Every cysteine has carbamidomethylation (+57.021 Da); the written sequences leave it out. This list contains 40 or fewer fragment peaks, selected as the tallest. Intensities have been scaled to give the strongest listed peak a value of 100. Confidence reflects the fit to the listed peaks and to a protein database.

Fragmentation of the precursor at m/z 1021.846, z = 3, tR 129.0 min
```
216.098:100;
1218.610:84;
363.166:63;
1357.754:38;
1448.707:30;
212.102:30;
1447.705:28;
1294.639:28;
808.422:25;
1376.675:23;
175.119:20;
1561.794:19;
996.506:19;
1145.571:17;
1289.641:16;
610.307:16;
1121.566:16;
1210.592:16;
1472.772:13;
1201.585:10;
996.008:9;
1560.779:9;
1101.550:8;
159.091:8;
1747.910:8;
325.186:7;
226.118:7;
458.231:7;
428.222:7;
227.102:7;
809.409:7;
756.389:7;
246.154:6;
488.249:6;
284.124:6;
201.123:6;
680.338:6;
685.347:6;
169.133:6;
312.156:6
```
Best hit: TNFLGIESPNPFWLASAPPTDKEYNVR
ID confidence: high
Other possibilities: none
Formula: C141H207N35O42 | Bonds covered: 14 of 26 | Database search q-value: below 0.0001 | Species: Ruegeria pomeroyi | Measured neutral mass: 3062.516 Da | Order not fixed by the main ion series: T1-N2, G5-S8, P9-N10, P11-W13, P19-D21, E23-V26
Matched peaks: {"Imm-W": 159.091, "y1": 175.119, "PN internal": 212.102, "b2": 216.098, "b3": 363.166, "b4-H2O": 458.231, "y5": 680.338, "y6": 808.422, "y17^2": 996.008, "y17^2 13C": 996.506, "y19^2": 1101.550, "y9": 1121.566, "y10-NH3": 1201.585, "y10": 1218.610, "y11": 1289.641, "y23^2": 1294.639, "y12": 1376.675, "y13": 1447.705, "y13 13C": 1448.707, "y14": 1560.779}

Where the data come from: Species listed for the study: Alteromonas macleodii and Ruegeria pomeroyi DSS-3. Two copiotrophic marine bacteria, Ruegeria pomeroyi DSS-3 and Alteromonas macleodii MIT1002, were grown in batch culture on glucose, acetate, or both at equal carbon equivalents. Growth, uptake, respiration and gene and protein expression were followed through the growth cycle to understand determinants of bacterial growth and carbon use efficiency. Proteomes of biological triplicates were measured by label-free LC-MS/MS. The sample: strain: DSS-3; material: cells; medium: acetate. Proteins were proteolysed with trypsin. Spectra were acquired on Orbitrap Fusion.